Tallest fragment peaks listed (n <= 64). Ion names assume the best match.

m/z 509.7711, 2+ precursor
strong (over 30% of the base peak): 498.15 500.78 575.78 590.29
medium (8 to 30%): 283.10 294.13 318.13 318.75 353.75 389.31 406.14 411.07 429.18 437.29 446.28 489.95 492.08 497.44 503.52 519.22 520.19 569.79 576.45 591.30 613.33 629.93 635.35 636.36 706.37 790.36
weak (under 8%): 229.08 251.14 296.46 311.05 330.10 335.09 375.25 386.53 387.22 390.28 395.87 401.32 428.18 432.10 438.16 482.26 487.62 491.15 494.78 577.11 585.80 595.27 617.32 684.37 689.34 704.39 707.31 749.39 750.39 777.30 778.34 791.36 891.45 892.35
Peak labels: 335.09 [y2 +C[Carbamidomethyl]R] | 406.14 [y3 +A] | 519.22 [y4 +L] | 590.29 [y5 +A] | 689.34 [y6 +V] | 790.36 [y7 +T] | 229.08 [b2 +LD] | 330.10 [b3 +T] | 429.18 [b4 +V] | 613.33 [b6 +AL] | 684.37 [b7 +A] | 318.13 [y2-NH3] | 411.07 [b4-H2O] | 482.26 [b5-H2O] | 595.27 [b6-H2O] | 500.78 [prec-H2O++] | 591.30 [y5 isotope] | 791.36 [y7 isotope]
Peptide candidates:
1. LDTVALAC[Carbamidomethyl]R: 0.99
Error: -0.1 ppm; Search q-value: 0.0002; Protein: Uncharacterized protein (CHLRE_09g392579v5, A8J070); Precursor neutral mass: 1017.528 Da

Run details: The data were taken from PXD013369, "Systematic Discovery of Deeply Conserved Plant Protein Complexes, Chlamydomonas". Source organism: Chlamydomonas reinhardtii. Experimental condition: run type: fraction series; strain: UTEX 2337 (cell wall-less); material: whole cells; extract: nuclear extract (CelLytic PN kit); method: size exclusion fractionation (BioSep-SEC-s4000), Orbitrap Fusion; fraction: 14. The proteins had been digested by trypsin. Low-resolution MS/MS; allow 0.5 m/z on fragment masses.